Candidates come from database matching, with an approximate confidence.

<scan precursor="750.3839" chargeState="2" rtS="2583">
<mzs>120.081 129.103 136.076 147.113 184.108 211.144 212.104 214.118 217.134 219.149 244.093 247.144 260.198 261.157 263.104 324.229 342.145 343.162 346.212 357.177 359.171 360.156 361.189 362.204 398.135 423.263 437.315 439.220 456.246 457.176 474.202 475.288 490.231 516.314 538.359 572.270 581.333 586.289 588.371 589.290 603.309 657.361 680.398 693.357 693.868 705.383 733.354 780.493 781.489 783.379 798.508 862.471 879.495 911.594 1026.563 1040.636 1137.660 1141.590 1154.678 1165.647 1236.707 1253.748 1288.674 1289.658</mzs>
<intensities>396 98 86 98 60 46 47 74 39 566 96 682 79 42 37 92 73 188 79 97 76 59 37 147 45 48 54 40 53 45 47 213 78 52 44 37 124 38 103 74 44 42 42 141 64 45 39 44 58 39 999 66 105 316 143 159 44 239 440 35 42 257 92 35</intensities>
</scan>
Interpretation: NPFDFQGISAYIK [very high]
Chemical formula: C71H102N16O20 | Monoisotopic mass: 1498.7456 Da | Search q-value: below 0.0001 | Protein's organism: Cellulophaga lytica | Measured neutral mass: 1498.753 Da
Fragment annotation: 120.081 = imm. F, 129.103 = y1-H2O+, 136.076 = imm. Y, 147.113 = y1+, 184.108 = a2+, 212.104 = b2+, 260.198 = y2+, 342.145 = b3-NH3+, 359.171 = b3+, 360.156 = int. PFD, 423.263 = y3+, 457.176 = b4-NH3+, 474.202 = b4+, 581.333 = y5+, 693.357 = y12++, 862.471 = y8-NH3+, 879.495 = y8+, 1026.563 = y9+, 1141.590 = y10+, 1288.674 = y11+
Likely also present: VFVNELPLILTNK (2+), giving 247.144 = b2+, 261.157 = y2+, 346.212 = b3+, 362.204 = y3+, 475.288 = y4+, 588.371 = y5+, 798.508 = y7+, 911.594 = y8+, 1040.636 = y9+, 1154.678 = y10+, 1253.748 = y11+

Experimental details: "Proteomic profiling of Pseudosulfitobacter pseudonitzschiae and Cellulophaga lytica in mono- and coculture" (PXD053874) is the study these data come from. The study's record names Cellulophaga lytica and Pseudosulfitobacter pseudonitzschiae. Protease: trypsin. Acquired on Orbitrap Exploris 480 with HCD.